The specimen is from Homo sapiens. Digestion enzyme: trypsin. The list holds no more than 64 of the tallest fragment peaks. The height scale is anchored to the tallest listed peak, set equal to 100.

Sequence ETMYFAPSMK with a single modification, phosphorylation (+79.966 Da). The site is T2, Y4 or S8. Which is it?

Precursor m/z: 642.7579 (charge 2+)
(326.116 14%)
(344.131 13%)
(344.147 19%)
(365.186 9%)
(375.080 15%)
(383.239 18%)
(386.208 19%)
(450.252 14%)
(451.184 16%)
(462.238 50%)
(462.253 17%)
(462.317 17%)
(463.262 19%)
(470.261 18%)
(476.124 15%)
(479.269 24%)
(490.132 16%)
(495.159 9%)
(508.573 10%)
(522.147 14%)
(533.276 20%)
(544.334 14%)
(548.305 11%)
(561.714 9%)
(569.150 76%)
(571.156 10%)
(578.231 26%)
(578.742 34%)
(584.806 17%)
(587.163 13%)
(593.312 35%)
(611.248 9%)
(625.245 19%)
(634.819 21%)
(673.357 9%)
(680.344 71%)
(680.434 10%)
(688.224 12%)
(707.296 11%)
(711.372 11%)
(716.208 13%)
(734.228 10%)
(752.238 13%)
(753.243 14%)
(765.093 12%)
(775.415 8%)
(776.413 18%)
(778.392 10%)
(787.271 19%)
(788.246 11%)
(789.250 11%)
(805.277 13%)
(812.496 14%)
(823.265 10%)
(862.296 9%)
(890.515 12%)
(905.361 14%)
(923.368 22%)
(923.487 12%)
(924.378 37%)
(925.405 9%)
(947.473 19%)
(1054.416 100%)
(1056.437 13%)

Compatible with y7 at 923.368 and y8 at 1054.416: Y4. Not compatible: T2. Y4 fits y4 at 462.238, y5 at 533.276 and y6 at 680.344; the alternative, S8, fails to. The residue carrying it is Y4: ETMY[Phospho]FAPSMK.

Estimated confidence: 99%
Ion assignments:
- 365.186: y3
- 462.238: y4
- 533.276: y5
- 680.344: y6
- 923.368: y7
- 1054.416: y8
- 578.231: y9^2
- 752.238: b5
- 823.265: b6
- 905.361: y7-18
- 344.131: b3-18
- 587.163: b4-18
- 734.228: b5-18
- 476.124: int(TMY[Phospho])
- 522.147: int(MY[Phospho]F)